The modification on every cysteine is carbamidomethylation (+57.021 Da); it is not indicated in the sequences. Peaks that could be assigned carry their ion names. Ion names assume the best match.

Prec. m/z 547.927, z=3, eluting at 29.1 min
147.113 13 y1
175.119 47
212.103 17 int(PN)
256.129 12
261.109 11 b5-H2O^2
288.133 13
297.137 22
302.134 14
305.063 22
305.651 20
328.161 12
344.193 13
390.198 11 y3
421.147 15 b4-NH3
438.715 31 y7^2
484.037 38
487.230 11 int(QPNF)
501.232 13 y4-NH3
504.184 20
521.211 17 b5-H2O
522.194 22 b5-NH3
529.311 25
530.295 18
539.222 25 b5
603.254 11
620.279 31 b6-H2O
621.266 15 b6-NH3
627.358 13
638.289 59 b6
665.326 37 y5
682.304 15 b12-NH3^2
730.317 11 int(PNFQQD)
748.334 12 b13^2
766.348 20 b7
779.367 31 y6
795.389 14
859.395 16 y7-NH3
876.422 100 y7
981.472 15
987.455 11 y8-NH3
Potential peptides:
- QGHDTVQPNFQQDK (99%)
Modifications: none
Calculated mass: 1640.7543 Da
Cleavages seen: 7 of 13
Observed mass: 1640.759 Da
Residues whose order the peaks leave open: Q1-T5, F10-Q11, Q12-D13

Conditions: The sample derives from Mus musculus. The sample: material: cerebrospinal fluid. Proteolytic enzyme: trypsin. Spectra were recorded on Q Exactive HF using HCD fragmentation.